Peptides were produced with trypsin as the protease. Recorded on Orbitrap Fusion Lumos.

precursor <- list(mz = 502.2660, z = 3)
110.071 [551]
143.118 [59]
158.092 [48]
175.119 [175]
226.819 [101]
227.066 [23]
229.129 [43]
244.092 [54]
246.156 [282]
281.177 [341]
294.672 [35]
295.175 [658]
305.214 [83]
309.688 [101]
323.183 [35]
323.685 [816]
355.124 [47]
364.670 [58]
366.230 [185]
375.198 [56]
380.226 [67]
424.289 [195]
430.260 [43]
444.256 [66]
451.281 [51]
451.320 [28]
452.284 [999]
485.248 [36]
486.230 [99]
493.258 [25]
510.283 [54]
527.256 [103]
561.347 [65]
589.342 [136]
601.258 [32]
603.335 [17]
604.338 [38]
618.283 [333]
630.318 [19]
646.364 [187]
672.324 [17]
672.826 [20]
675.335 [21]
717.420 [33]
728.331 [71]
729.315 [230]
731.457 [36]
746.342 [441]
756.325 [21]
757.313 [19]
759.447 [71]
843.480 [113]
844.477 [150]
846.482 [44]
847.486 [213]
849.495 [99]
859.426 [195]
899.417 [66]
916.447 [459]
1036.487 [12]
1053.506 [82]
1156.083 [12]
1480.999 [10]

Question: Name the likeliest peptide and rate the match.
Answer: [TMTpro]-FHGLQDQEAR
Conf.: almost certain

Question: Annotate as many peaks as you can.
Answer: 452.28 [b1], 323.69 [b3(2+)], 295.18 [b2(2+)], 110.07 [imm(H)], 916.45 [y8], 746.34 [y6], 618.28 [y5], 246.16 [y2], 729.32 [y6-NH3], 859.43 [y7], 424.29 [a1], 646.36 [b3], 175.12 [y1], 589.34 [b2], 527.26 [y9(2+)], 486.23 [y4-NH3], 305.21 [tag ion], 1053.51 [y9], 728.33 [y6-H2O], 759.45 [b4], 380.23 [b4(2+)], 899.42 [y8-NH3], 444.26 [b5(2+)], 561.35 [a2], 364.67 [y6-H2O(2+)], 375.20 [y3], 244.09 [internal QD], 158.09 [y1-NH3], 229.13 [y2-NH3], 485.25 [y4-H2O], 731.46 [a4], 601.26 [y5-NH3], 493.26 [b6-NH3(2+)], 630.32 [b8(2+)], 1036.49 [y9-NH3]

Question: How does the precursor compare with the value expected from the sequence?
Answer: The error is +0.5 ppm, given a calculated m/z of 502.2658.

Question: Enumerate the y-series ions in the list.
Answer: y1, y2, y3, y5, y6, y7, y8 and y9.